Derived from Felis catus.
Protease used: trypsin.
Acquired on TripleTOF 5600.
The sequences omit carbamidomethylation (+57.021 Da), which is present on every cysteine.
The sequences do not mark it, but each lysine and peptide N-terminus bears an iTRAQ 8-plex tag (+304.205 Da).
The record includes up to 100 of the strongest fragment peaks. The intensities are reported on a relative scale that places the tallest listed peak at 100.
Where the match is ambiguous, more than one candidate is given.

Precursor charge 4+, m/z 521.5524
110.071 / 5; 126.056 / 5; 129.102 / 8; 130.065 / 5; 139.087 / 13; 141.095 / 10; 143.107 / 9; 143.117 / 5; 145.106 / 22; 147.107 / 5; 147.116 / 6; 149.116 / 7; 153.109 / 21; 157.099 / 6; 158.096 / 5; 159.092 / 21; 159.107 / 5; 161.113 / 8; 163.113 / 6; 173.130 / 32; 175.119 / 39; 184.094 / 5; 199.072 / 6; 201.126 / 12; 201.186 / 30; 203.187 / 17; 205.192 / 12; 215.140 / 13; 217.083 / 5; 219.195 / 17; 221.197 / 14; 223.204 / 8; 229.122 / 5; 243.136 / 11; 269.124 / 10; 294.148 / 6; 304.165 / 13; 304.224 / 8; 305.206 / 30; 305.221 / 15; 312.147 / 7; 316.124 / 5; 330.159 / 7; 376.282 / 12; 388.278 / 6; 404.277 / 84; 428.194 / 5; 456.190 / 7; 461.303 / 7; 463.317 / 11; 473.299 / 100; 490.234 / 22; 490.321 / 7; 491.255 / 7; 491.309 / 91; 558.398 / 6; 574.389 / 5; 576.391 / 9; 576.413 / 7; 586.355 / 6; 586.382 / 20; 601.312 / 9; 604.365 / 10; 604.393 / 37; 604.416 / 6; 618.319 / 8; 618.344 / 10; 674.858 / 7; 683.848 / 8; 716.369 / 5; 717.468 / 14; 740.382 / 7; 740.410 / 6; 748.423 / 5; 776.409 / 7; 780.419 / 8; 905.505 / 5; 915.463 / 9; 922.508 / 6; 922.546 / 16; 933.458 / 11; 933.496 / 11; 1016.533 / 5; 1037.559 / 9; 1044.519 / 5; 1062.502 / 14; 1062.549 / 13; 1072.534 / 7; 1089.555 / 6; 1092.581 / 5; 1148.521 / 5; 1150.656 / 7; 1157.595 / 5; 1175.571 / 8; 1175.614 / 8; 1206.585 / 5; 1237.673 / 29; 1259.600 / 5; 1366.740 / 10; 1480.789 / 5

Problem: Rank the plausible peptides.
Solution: VSILESLDKWER
Certainty: 99%

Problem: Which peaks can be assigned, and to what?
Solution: b2-H2O (473.30); b2 (491.31); b1 (404.28); y1 (175.12); b3 (604.39); y7 (1237.67); y3 (490.23); imm W (159.09); b3-H2O (586.38); y4 (922.55); b4 (717.47); y2 (304.17); a1 (376.28); a2 (463.32); y8 (1366.74); a3 (576.39); y5 (1037.56); y8 2+ (683.85); y8-H2O 2+ (674.86); y6 (1150.66); y9 2+ (740.41); y4-NH3 (905.51); int. ES (217.08); int. WE (316.12); int. KWE (748.42)

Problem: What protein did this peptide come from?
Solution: cAMP-dependent protein kinase type I-alpha regulatory subunit (PRKAR1A, A0ABI7X114), residues 213 to 224.

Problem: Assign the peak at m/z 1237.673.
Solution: The peak at m/z 1237.673 comes from y7, that is, the last 7 residues (SLDKWER), charge 1+.

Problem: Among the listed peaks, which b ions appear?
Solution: b1, b2, b3 and b4.